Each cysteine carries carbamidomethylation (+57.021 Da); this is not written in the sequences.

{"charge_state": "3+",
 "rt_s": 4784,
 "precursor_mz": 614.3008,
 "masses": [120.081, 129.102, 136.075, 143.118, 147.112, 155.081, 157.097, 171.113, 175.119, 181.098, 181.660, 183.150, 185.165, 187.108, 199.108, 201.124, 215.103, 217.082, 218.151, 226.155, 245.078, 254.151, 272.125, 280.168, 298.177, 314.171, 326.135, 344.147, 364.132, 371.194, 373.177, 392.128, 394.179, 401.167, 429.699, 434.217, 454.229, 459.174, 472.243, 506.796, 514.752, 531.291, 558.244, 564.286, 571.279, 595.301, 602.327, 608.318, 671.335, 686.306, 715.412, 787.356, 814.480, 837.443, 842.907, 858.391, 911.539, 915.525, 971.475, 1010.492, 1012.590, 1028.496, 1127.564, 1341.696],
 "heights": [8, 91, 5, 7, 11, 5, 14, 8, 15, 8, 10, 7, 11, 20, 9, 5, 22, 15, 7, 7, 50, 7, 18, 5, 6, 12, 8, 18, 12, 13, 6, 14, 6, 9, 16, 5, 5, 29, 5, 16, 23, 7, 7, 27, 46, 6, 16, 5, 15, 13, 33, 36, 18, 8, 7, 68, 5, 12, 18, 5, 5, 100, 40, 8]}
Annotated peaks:
175.119: y1
434.217: y3
571.279: y4
686.306: y5
787.356: y6
394.179: y6^2
858.391: y7
429.699: y7^2
971.475: y8
1028.496: y9
514.752: y9^2
1127.564: y10
564.286: y10^2
671.335: y12^2
842.907: y15^2
157.097: b2
272.125: b3
401.167: b4
1010.492: y9-18
129.102: a2
143.118: int GI-28
171.113: int GI
187.108: int VD-28
215.103: int VD
217.082: int TD
245.078: int DE
314.171: int VDV
326.135: int VDE-18
344.147: int VDE
371.194: int DVVG
459.174: int DEVD
Top candidate: GVDEVDVVGIATDHCVR [0.99]
Modifications: only the fixed ones
Error: +1.1 ppm
Matched intensity: 72%
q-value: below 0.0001
Organism: Mycobacterium tuberculosis
Residues the ladder does not order: G1-V2, D6-V7, C15-V16

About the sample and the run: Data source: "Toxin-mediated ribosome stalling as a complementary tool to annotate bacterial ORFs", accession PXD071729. Species sampled: Mycobacterium tuberculosis H37Rv. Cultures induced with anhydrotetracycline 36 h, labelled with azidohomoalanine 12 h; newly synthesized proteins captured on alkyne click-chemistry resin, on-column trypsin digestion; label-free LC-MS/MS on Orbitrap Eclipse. Protein cleavage by trypsin. The mass spectrometer was Orbitrap Eclipse.